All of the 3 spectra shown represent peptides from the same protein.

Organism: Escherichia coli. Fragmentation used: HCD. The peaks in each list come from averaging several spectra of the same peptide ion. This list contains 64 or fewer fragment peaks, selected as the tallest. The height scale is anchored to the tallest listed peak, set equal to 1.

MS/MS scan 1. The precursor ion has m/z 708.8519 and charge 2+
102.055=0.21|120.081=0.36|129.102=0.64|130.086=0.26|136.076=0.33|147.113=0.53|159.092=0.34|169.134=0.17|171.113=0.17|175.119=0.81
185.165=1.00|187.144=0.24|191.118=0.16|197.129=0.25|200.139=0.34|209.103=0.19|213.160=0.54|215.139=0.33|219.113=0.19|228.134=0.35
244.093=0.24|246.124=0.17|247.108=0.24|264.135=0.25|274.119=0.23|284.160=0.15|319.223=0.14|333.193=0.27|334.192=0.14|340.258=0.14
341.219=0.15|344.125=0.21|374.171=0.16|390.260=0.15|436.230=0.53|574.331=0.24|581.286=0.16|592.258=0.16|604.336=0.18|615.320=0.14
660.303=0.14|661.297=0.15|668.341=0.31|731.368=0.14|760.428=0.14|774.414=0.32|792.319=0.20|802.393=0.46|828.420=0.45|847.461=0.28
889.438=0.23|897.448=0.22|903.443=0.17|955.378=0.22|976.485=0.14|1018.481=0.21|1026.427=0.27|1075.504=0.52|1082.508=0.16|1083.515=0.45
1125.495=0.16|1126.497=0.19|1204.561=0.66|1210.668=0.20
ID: VLEGEDAETNALR
Confidence: confident, 99%
Fragment ions: y1 (175.119), y5 (574.331), y7 (774.414), y8 (889.438), y9 (1018.481), y10 (1075.504), b2 (213.160), a2 (185.165), imm(E) (102.055)

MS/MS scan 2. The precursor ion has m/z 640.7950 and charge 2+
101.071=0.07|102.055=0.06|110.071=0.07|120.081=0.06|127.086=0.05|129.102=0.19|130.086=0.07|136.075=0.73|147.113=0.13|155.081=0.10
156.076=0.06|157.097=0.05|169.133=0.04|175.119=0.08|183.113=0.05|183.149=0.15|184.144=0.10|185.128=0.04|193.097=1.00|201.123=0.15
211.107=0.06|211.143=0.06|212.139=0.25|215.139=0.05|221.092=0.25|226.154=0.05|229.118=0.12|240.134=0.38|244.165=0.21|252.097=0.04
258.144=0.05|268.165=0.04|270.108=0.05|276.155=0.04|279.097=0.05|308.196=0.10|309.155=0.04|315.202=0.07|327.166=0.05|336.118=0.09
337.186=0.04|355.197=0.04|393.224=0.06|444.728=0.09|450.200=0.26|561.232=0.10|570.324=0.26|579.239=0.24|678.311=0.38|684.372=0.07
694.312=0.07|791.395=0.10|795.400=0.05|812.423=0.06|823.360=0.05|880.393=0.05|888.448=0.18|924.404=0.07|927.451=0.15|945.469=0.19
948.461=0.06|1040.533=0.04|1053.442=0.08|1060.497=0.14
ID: GYDGPIVEC[Propionamide]EK
Confidence: confident, 99%
Fragment ions: y1 (147.113), y2 (276.155), y3 (450.200), y4 (579.239), y5 (678.311), y6 (791.395), y7 (888.448), y7++ (444.728), y8 (945.469), y9 (1060.497), b2 (221.092), b3 (336.118), y1-H2O (129.102), y1-NH3 (130.086), y2-H2O (258.144), y4-H2O (561.232), y8-H2O (927.451), a2 (193.097), internal-GP-CO (127.086), internal-GP (155.081), internal-PI-CO (183.149), internal-VE-CO (201.123), internal-VE-H2O (211.107), internal-PI (211.143), internal-VE (229.118), internal-GPI (268.165), internal-DGP (270.108), internal-YD (279.097), imm(E) (102.055), imm(Y) (136.075)

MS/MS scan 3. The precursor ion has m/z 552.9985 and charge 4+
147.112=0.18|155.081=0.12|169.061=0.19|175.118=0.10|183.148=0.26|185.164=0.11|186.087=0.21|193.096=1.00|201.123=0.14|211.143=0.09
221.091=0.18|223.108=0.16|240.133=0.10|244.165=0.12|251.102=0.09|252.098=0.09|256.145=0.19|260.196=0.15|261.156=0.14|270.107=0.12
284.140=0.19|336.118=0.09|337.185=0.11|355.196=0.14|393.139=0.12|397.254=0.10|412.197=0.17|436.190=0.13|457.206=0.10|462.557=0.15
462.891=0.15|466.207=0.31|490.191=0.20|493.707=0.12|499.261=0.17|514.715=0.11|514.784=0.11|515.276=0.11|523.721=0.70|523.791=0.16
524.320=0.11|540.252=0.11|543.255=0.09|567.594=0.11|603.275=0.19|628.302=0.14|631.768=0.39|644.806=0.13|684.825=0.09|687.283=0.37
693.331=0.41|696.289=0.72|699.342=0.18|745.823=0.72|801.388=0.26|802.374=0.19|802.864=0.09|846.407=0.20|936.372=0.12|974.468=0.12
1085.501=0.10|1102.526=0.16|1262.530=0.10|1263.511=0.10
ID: GYDGPIVEC[Carbamidomethyl]EKC[Carbamidomethyl]GSEMHLK
Confidence: confident, 99%
Fragment ions: y1 (147.112), y2 (260.196), y3 (397.254), y7 (801.388), b2 (221.091), b3 (336.118), b4 (393.139), b5 (490.191), b6 (603.275), a2 (193.096), internal-DGP (270.107)

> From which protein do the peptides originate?
DNA topoisomerase 1 (topA, P06612).

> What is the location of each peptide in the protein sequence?
VLEGEDAETNALR (645-657), GYDGPIVECEK (703-713), GYDGPIVECEKCGSEMHLK (703-721).

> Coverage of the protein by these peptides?
4% of the protein: 32 of 865 residues.